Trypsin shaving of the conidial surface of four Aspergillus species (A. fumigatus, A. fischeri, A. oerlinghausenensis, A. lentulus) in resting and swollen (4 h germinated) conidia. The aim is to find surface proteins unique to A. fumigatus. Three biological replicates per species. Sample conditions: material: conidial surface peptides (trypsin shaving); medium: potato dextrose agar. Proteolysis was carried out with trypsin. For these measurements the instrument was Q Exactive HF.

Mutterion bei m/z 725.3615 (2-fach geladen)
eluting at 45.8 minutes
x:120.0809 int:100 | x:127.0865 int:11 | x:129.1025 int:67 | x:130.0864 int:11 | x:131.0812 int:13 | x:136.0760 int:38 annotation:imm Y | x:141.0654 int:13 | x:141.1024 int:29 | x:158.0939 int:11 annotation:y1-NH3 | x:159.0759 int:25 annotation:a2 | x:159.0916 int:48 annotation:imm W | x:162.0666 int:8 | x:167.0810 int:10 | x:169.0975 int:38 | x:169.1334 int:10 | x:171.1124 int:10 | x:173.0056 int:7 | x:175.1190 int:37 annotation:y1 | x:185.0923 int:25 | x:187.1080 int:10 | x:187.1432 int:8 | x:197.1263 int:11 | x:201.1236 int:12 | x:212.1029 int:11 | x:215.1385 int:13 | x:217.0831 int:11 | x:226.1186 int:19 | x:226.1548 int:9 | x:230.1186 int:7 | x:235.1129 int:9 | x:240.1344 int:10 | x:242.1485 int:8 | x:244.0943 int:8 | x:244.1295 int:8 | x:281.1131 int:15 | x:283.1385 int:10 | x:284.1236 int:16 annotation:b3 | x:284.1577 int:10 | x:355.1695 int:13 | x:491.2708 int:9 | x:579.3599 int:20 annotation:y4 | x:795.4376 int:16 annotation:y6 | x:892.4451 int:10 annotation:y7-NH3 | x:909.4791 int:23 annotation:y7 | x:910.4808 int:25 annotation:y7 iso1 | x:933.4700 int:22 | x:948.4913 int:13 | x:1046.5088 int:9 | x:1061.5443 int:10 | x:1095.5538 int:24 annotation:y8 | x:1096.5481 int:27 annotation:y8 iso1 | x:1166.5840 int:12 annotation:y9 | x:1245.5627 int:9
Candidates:
  ADPAWNTDLYKR (0.98)
Mods: none
Error: +2.5 ppm
Share of listed intensity explained: 35%
Bonds covered: 6 of 11
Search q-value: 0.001
Precursor neutral mass: 1448.708 Da